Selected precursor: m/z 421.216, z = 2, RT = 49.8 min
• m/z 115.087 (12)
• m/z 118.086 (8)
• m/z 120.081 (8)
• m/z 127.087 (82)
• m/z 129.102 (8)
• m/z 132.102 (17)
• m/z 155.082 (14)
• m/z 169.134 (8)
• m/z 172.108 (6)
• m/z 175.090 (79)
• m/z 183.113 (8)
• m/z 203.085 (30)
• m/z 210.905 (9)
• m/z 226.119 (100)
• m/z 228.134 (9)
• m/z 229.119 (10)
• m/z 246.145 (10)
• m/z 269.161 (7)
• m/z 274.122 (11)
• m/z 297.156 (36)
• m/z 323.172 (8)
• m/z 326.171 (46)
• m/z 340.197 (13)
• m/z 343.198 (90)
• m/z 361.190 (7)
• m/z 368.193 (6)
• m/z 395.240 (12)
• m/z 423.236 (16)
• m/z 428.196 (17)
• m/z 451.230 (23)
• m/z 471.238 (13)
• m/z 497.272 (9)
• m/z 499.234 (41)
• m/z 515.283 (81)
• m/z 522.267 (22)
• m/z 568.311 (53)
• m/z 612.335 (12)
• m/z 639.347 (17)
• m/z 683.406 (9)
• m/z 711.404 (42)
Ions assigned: 118.09 y1 +V | 246.15 y2 +Q | 343.20 y3 +P | 568.31 y6 +PGA | 639.35 y7 +A | 203.09 b2 +AM | 274.12 b3 +A | 428.20 b5 +PG | 499.23 b6 +A | 228.13 y2-H2O | 229.12 y2-NH3 | 326.17 y3-NH3 | 175.09 a2 | 471.24 a6 | 127.09 internal PG-CO | 155.08 internal PG | 226.12 internal PQ | 297.16 internal APQ | 323.17 internal PGAP | 451.23 internal PGAPQ
Peptide matches:
* AMAPGAPQV (prob. 99%)
Modifications: none
Chemical formula: C36H60N10O11S
Calculated monoisotopic mass: 840.4164 Da
Cleavages seen: 6 of 8
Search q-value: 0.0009
Order not fixed by the main ion series: A1-M2, P4-G5

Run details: This sample is of Homo sapiens origin. Sample details: material: primary tumor tissue (colon); clinical group: colorectal adenocarcinoma; extract: HLA class I peptides (W6/32 immunoprecipitation). These peptides were analyzed without prior protease digestion. Recorded on Orbitrap Ascend.